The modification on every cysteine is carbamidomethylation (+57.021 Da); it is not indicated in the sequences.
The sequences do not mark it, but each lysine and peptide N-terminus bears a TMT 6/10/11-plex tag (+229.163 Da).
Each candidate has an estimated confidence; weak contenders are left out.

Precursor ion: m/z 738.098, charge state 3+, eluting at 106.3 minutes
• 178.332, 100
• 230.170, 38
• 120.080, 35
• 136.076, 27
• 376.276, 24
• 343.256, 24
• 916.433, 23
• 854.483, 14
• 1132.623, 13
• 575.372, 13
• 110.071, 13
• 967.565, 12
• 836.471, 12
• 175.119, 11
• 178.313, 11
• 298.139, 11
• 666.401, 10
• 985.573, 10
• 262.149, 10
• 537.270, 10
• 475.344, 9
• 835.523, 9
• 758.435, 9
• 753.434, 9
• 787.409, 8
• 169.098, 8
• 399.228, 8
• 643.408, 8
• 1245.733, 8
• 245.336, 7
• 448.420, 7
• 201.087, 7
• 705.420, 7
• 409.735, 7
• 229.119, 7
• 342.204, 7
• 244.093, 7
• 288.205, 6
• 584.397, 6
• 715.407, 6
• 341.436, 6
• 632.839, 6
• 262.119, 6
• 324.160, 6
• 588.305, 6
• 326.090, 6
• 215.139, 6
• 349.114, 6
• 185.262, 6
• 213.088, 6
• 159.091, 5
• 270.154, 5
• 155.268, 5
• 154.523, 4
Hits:
- IPPESTLIFNIDLLEIR (prob. 0.99)
Formula: C100[13C]4H171N22[15N]O29
Monoisotopic mass: 2211.2718 Da
Explained intensity: 36%
Bonds covered: 11 of 16
From protein: Peptidyl-prolyl cis-trans isomerase FKBP14 (FKBP14, Q9NWM8)
Protein's organism: Homo sapiens
Precursor neutral mass: 2211.272 Da
Order taken from the database: P2-E4, N10-I11, L13-E15
Assignments: y1 +R 175.119 | y2 +I 288.205 | y5 +LLE 643.408 | y6 +D 758.435 | y8 +NI 985.573 | y9 +F 1132.623 | y10 +I 1245.733 | b1 +I 343.256 | b4 +PPE 666.401 | b5 +S 753.434 | b6 +T 854.483 | b7 +L 967.565 | y3-H2O 399.228 | b6-H2O 836.471 | internal-IDL 342.204 | F immonium 120.080 | tag ion 230.170

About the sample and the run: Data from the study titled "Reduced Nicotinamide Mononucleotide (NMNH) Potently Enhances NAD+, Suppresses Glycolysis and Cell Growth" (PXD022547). Derived from Homo sapiens. Experimental condition: material: cultured cells. The protease used was trypsin. Spectra from Orbitrap Fusion Lumos, fragmentation method HCD.